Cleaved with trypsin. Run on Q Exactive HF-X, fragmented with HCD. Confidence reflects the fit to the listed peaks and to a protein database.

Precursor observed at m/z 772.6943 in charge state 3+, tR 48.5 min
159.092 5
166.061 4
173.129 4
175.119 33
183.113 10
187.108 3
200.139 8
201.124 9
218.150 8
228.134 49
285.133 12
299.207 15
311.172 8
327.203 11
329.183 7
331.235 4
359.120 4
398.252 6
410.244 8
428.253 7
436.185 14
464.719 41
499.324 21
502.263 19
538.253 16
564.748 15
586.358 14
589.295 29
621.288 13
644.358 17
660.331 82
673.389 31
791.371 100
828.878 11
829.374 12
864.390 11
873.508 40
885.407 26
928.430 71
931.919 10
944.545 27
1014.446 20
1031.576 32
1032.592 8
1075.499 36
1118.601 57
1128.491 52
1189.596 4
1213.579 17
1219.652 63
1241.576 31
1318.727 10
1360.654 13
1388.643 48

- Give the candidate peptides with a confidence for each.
  ERLQNEDENIFHMASPTER
Conf.: 0.99

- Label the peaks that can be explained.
  * 175.119 = y_1
* 200.139 = internal NI-CO
* 228.134 = internal NI
* 285.133 = internal FH
* 359.120 = internal NED
* 398.252 = internal RLQ
* 464.719 = y_8^2+
* 502.263 = y_4
* 538.253 = y_9^2+
* 564.748 = b_9^2+
* 589.295 = y_5
* 621.288 = b_10^2+
* 660.331 = y_6
* 791.371 = y_7
* 828.878 = b_13^2+
* 829.374 = y_14-H2O^2+
* 864.390 = b_14^2+
* 885.407 = b_7
* 928.430 = y_8
* 1014.446 = b_8
* 1075.499 = y_9
* 1128.491 = b_9
* 1213.579 = a_10
* 1241.576 = b_10
* 1360.654 = a_11
* 1388.643 = b_11

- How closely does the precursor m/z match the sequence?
  A theoretical m/z of 772.6940 puts the error at +0.4 ppm.

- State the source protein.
  BCLAF1 and THRAP3 family member 3 (Bclaf3, A2AG58), residues 578 to 596.